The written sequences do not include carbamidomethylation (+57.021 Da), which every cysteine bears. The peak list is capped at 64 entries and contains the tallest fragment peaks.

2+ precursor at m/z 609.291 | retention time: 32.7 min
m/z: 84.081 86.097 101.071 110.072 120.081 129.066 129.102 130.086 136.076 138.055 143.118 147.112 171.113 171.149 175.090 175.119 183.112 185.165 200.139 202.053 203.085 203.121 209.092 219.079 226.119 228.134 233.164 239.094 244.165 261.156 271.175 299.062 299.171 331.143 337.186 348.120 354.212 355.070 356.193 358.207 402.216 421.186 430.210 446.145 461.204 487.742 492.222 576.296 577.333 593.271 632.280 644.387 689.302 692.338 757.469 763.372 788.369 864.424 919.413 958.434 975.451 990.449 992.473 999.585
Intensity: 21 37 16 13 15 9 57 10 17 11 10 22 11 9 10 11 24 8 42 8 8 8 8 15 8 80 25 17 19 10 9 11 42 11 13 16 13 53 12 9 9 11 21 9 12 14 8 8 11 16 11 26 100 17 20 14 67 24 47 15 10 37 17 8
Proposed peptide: GAVAMVGCNNPK (prob. 0.99)
Intensity explained: 53% | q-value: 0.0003 | Measured neutral mass: 1216.567 Da | Stretches of unproven order: G1-A2, C8-N9
Marked peaks:
- K-NH3 immonium, 84.081
- a2, 101.071
- b2, 129.066
- y1-H2O, 129.102
- y1-NH3, 130.086
- internal AV-CO, 143.118
- y1, 147.112
- internal AV, 171.113
- internal AM-CO, 175.090
- a3, 200.139
- internal AM, 203.085
- b3, 228.134
- y2, 244.165
- a4, 271.175
- b4, 299.171
- y3, 358.207
- a5, 402.216
- b5, 430.210
- internal GCNN, 446.145
- y5, 632.280
- y6, 689.302
- y7, 788.369
- y8, 919.413
- y9, 990.449

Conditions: The enzyme used for digestion was trypsin.